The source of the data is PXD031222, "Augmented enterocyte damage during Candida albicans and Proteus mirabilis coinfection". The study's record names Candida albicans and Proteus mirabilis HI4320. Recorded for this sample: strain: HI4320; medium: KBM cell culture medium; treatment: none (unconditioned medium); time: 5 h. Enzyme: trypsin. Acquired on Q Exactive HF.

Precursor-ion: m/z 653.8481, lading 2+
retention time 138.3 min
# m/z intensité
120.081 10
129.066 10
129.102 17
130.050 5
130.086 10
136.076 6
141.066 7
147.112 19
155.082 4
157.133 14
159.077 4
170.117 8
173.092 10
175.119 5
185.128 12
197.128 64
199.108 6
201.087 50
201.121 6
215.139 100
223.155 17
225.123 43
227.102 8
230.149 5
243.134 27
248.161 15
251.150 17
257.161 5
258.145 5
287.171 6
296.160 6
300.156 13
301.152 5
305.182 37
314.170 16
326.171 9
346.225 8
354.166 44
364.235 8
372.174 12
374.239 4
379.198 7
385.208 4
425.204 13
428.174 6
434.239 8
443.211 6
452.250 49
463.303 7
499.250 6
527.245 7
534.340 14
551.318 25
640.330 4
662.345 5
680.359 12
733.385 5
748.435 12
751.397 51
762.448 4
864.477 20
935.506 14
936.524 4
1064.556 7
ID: ELEAIAEVFGTK, probability 99%
Mods: none
Calculated mass: 1305.6816 Da
Precursor error: +0.0 ppm
Intensity explained: 72%
Bond coverage: 10 of 11
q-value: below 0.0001
Protein match: 3-oxoacyl-[acyl-carrier-protein] synthase 1 (fabB, B4EZG2)
Residues: 306-317
Measured neutral mass: 1305.682 Da
Order taken from the database: E1-L2
Assignments:
120.081 immonium F
129.102 y(1)-H2O
130.086 y(1)-NH3
141.066 int GT-H2O
147.112 y(1)
157.133 int AI-CO
159.077 int GT
173.092 int EA-CO
185.128 int AI
201.087 int EA
215.139 a(2)
225.123 b(2)-H2O
230.149 y(2)-H2O
243.134 b(2)
248.161 y(2)
287.171 y(3)-H2O
296.160 int LEA-H2O
300.156 int AEV
305.182 y(3)
314.170 int LEA
354.166 b(3)-H2O
372.174 b(3)
385.208 int EAIA
425.204 b(4)-H2O
434.239 y(4)-H2O
443.211 b(4)
452.250 y(4)
551.318 y(5)
662.345 y(6)-H2O
680.359 y(6)
733.385 y(7)-H2O
751.397 y(7)
864.477 y(8)
935.506 y(9)
1064.556 y(10)
Likely co-fragmented peptide: HILVAVDLSPESNVLVQK (3+, m/z 654.37): b(2) 251.150, b(3) 364.235, y(3) 374.239, b(4) 463.303, b(5) 534.340, b(7) 748.435